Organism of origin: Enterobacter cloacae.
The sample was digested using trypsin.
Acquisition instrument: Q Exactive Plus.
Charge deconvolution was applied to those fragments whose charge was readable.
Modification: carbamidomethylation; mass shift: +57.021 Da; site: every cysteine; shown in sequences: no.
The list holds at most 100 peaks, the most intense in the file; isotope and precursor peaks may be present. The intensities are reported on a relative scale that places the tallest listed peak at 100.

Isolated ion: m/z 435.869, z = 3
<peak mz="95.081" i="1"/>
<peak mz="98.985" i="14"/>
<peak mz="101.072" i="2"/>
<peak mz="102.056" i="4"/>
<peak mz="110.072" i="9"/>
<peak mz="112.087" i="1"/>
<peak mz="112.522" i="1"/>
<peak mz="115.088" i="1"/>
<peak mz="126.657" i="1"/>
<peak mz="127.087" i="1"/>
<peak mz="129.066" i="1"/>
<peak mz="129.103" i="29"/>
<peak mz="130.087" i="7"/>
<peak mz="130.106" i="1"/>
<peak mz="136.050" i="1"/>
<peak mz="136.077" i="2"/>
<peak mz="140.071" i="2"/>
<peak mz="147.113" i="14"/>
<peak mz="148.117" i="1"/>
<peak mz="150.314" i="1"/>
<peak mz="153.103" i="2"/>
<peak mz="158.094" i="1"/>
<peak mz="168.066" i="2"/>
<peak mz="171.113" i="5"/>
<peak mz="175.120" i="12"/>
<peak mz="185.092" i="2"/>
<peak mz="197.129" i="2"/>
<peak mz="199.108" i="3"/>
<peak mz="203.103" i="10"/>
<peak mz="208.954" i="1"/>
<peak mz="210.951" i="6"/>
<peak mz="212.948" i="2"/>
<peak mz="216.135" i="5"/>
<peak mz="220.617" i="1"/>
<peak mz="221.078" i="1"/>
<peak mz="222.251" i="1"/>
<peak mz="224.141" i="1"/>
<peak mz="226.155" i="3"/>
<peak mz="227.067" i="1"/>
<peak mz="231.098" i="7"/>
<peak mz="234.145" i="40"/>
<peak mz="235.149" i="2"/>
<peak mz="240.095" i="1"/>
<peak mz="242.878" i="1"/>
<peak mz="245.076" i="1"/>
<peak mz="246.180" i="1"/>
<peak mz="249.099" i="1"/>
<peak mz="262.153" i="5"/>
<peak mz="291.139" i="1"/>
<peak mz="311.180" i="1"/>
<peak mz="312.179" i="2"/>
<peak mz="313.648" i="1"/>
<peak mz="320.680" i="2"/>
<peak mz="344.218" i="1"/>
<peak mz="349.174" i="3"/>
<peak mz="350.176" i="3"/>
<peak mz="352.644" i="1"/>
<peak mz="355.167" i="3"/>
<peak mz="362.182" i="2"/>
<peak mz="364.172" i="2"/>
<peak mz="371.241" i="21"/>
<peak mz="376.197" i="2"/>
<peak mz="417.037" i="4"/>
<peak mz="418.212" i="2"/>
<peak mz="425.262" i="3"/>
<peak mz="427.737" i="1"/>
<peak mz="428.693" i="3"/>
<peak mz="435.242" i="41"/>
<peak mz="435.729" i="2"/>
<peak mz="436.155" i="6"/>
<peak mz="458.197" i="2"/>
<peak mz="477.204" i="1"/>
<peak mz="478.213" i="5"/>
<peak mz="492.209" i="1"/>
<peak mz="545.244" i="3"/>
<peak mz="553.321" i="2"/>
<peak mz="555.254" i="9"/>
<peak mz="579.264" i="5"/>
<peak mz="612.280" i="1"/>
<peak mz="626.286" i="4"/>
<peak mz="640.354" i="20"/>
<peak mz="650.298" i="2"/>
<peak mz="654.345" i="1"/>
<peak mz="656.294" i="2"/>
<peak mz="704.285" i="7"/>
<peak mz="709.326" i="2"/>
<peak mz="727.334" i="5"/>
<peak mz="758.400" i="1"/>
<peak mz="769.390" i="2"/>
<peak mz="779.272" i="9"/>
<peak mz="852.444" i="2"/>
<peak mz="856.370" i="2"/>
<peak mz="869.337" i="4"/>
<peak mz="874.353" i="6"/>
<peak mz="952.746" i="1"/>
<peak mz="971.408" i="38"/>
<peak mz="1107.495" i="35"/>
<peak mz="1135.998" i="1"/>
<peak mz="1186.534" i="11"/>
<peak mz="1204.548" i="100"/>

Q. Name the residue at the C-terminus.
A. The residue is lysine (K).

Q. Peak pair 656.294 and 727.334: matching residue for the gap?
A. A residue mass of 71.037, that of alanine (A), matches the observed gap of 71.040.

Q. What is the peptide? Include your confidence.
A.
- TPGREDATEDSK - confident, 99%

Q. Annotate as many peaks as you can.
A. 147.113 y1 | 234.145 y2 | 349.174 y3 | 478.213 y4 | 579.264 y5 | 650.298 y6 | 1107.495 y10 | 1204.548 y11 | 199.108 b2 | 656.294 b6 | 727.334 b7 | 364.172 b7^2 | 129.103 y1-H2O | 130.087 y1-NH3 | 216.135 y2-H2O | 231.098 y4-NH3^2 | 545.244 y10-H2O^2 | 1186.534 y11-H2O | 709.326 b7-H2O | 355.167 b7-H2O^2 | 171.113 a2 | 227.067 int ED-H2O | 245.076 int ED | 458.197 int GRED | 555.254 int PGRED | 626.286 int PGREDA | 102.056 Imm-E | 112.087 Imm-R-NH3 | 130.106 y1-H2O 13C | 148.117 y1 13C | 235.149 y2 13C

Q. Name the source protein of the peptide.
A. PTS system glucose-specific EIICB component (TUM16652_06300, A0ABD0BKH8), residues 383 to 394 (not unique: other genes encoding it, 8).